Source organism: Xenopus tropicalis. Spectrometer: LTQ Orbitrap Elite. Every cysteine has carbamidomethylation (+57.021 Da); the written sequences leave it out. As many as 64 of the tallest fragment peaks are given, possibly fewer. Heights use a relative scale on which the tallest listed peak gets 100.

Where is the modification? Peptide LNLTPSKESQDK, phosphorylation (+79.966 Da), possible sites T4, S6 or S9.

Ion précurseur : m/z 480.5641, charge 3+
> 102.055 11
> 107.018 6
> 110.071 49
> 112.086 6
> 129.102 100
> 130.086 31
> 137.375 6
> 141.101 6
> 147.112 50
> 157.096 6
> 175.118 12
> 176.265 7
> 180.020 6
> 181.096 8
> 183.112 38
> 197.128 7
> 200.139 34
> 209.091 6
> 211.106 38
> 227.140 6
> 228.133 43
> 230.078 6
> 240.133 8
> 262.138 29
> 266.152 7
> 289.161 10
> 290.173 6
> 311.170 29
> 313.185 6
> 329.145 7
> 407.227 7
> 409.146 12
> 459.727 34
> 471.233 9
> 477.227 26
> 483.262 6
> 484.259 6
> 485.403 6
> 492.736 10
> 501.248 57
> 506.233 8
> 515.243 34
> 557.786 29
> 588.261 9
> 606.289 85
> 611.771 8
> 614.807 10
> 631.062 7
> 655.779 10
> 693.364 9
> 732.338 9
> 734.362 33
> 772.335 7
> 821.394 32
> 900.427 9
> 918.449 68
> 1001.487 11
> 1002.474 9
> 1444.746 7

T4 carries the modification: LNLT[Phospho]PSKESQDK. A modification at T4 accounts for y8(2+) at 459.727, y7 at 821.394 and y8 at 918.449, whereas one at S6 does not. Fits T4, not S9: y8(2+) at 459.727, y6 at 734.362 and y8 at 918.449.

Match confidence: 99%
Labelled peaks:
- 129.10: y1-18
- 918.45: y8
- 501.25: y9-98(2+)
- 147.11: y1
- 228.13: b2
- 211.11: b2-17
- 200.14: a2
- 459.73: y8(2+)
- 734.36: y6
- 821.39: y7
- 130.09: y1-17
- 557.79: y10-98(2+)
- 262.14: y2
- 477.23: y4
- 409.15: internal NLT[Phospho]
- 102.06: Imm-E
- 1001.49: y9-98
- 614.81: y11-98(2+)
- 900.43: y8-18
- 1002.47: y9-98+i
- 588.26: y5-18
- 313.19: internal PSK